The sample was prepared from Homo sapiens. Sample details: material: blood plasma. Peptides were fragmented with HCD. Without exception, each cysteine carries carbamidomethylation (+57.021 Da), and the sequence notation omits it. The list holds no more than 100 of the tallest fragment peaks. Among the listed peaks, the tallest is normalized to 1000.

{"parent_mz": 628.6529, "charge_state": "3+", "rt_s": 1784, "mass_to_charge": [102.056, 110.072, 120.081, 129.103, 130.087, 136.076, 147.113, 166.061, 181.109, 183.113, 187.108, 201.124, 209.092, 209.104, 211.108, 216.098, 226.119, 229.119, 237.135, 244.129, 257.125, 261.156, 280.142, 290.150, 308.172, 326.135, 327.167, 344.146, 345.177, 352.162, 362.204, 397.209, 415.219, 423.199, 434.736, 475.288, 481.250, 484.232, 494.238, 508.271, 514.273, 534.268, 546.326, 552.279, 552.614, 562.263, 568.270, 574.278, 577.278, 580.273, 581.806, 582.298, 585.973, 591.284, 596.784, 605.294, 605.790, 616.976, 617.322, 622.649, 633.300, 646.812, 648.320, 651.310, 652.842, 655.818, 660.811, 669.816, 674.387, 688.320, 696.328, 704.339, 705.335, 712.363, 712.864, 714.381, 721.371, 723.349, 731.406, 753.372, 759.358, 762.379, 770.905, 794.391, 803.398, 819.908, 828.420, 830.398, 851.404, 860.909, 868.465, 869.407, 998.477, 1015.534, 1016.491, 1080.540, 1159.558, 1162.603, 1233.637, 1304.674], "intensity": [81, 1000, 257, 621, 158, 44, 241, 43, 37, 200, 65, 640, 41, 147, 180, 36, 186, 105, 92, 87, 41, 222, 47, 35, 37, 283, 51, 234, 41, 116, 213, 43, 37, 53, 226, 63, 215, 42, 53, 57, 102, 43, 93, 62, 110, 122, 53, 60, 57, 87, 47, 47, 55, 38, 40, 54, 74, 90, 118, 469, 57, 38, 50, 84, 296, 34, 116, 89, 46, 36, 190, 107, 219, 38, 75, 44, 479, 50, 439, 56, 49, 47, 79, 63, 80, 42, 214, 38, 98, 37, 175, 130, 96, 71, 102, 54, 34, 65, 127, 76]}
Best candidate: EVDVHAAFFHGQALTNK 99%
Mods: none; Elemental formula: C85H126N24O25; Precursor error: +2.3 ppm; Matched intensity: 83%; Protein match: Ceruloplasmin (CP, P00450); Species: Homo sapiens; Observed mass: 1882.937 Da; Order not shown by the fragments: E1-V2
Marked peaks:
- 102.056: a1
- 110.072: imm H
- 120.081: imm F
- 129.103: y1-H2O
- 130.087: y1-NH3
- 147.113: y1
- 181.109: int. HA-CO
- 201.124: a2
- 209.104: int. HA
- 211.108: b2-H2O
- 216.098: int. TN
- 229.119: b2
- 237.135: int. VH
- 244.129: y2-NH3
- 257.125: int. GQA
- 261.156: y2
- 280.142: int. HAA
- 290.150: int. AAF
- 308.172: int. VHA
- 326.135: b3-H2O
- 344.146: b3
- 345.177: y3-NH3
- 352.162: int. DVH
- 362.204: y3
- 423.199: int. DVHA
- 434.736: y8²⁺
- 475.288: y4
- 508.271: y9²⁺
- 514.273: y14³⁺
- 546.326: y5
- 552.279: a5
- 552.614: y15³⁺
- 562.263: b5-H2O
- 568.270: b10-H2O²⁺
- 577.278: b10²⁺
- 580.273: b5
- 581.806: y10²⁺
- 596.784: b11-H2O²⁺
- 605.790: b11²⁺
- 617.322: y11²⁺
- 622.649: precursor-H2O³⁺
- 633.300: b6-H2O
- 651.310: b6
- 652.842: y12²⁺
- 660.811: b12-H2O²⁺
- 669.816: b12²⁺
- 674.387: y6
- 696.328: b13-H2O²⁺
- 704.339: b7-H2O
- 705.335: b13²⁺
- 712.363: y13-H2O²⁺
- 712.864: y13-NH3²⁺
- 714.381: y7-NH3
- 721.371: y13²⁺
- 731.406: y7
- 770.905: y14²⁺
- 803.398: b15-H2O²⁺
- 819.908: y15-NH3²⁺
- 828.420: y15²⁺
- 851.404: b8-H2O
- 860.909: b16-NH3²⁺
- 868.465: y8
- 998.477: b9-H2O
- 1015.534: y9
- 1016.491: b9
- 1162.603: y10
- 1233.637: y11
- 1304.674: y12